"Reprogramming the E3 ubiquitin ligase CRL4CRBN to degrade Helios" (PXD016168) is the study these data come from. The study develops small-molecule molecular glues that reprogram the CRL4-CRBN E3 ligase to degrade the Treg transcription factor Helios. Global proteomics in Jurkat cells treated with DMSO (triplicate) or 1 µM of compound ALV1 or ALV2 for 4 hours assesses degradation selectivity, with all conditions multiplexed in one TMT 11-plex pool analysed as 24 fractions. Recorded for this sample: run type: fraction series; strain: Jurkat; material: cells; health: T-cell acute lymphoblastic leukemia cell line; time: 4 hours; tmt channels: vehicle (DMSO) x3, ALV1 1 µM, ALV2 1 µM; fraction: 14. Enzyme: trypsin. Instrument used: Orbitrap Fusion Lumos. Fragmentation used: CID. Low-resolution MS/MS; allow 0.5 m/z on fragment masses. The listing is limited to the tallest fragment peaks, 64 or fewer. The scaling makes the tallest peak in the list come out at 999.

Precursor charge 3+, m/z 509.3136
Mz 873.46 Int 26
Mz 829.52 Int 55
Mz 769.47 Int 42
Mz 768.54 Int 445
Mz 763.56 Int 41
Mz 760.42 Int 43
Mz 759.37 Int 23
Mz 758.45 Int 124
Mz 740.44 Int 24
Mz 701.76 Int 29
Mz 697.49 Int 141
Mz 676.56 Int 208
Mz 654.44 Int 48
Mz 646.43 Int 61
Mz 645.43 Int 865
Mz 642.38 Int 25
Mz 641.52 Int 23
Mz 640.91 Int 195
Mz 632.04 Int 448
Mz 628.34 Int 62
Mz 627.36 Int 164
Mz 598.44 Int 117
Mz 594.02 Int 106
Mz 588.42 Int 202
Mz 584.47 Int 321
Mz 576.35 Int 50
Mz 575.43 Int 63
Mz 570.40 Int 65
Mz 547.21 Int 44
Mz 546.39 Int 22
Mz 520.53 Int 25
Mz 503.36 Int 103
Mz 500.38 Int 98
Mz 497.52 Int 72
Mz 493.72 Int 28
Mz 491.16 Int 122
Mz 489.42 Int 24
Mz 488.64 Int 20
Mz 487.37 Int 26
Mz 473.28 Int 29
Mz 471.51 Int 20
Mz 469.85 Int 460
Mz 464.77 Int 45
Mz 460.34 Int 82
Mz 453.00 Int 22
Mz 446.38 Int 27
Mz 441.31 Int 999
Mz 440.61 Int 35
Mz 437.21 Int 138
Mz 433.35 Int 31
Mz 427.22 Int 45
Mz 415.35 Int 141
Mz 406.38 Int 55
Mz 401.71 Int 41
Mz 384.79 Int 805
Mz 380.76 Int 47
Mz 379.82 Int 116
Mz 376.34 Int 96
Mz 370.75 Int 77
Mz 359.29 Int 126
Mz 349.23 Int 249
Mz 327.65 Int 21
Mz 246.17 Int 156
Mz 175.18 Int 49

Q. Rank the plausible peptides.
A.
  (tmt)-ASPLVAIGQTLAR, probability 0.99

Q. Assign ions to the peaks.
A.
175.18,y1
246.17,y2
359.29,y3
460.34,y4
588.42,y5
645.43,y6
758.45,y7
379.82,y7++
829.52,y8
415.35,y8++
598.44,b4
697.49,b5
349.23,b5++
768.54,b6
384.79,b6++
441.31,b7++
469.85,b8++
584.47,b10++
640.91,b11++
676.56,b12++
632.04,b11-H2O++
503.36,parent-H2O+++
646.43,y6 13C
759.37,y7 13C
769.47,b6 13C

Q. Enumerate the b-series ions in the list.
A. b4, b5, b6, b7, b8, b10, b11 and b12.

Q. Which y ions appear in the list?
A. y1, y2, y3, y4, y5, y6, y7 and y8.

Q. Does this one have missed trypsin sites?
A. No site was missed.

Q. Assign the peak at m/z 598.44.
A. m/z 598.44 represents b4, namely the first 4 residues (ASPL), charge 1+.